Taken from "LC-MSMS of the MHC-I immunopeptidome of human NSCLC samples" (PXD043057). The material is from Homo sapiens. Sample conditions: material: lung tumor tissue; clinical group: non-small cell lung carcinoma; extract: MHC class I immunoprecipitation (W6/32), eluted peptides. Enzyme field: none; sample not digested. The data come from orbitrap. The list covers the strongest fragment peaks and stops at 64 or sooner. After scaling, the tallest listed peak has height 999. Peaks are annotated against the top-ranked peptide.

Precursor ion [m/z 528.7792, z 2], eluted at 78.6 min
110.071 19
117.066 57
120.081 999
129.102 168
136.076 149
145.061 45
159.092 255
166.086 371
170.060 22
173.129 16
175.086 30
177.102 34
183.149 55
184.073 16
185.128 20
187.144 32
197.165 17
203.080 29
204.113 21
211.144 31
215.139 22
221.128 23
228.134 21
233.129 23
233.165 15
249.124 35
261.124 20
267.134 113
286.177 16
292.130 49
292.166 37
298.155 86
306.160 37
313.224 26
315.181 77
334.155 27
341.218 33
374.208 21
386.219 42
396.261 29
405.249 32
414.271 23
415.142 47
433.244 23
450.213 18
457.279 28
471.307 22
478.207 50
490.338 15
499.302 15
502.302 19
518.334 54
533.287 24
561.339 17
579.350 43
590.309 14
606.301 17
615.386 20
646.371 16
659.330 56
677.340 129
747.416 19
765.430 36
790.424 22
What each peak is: 166.086 [y1], 267.134 [y2], 579.350 [y5], 765.430 [y6], 145.061 [b2], 292.130 [b3], 478.207 [b4], 606.301 [b5], 677.340 [b6], 790.424 [b7], 249.124 [y2-H2O], 433.244 [y4-H2O], 561.339 [y5-H2O], 747.416 [y6-H2O], 659.330 [b6-H2O], 117.066 [a2], 450.213 [a4], 185.128 [internal AL], 187.144 [internal LT-CO], 215.139 [internal LT], 286.177 [internal ALT], 306.160 [internal FW-CO], 313.224 [internal KAL], 315.181 [internal WK], 334.155 [internal FW], 386.219 [internal WKA], 414.271 [internal KALT], 499.302 [internal WKAL], 533.287 [internal FWKA], 120.081 [immonium F], 159.092 [immonium W]
Matches: {"SGFWKALTF": "99%"}
Modifications: none | Molecular formula: C53H73N11O12 | Precursor error: -0.2 ppm | Bond coverage: 7 of 8 | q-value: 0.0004 | Protein match: Interferon alpha-inducible protein 6 (IFI6, P09912) | Position in protein: 36-44 | Species: Homo sapiens | Measured neutral mass: 1055.544 Da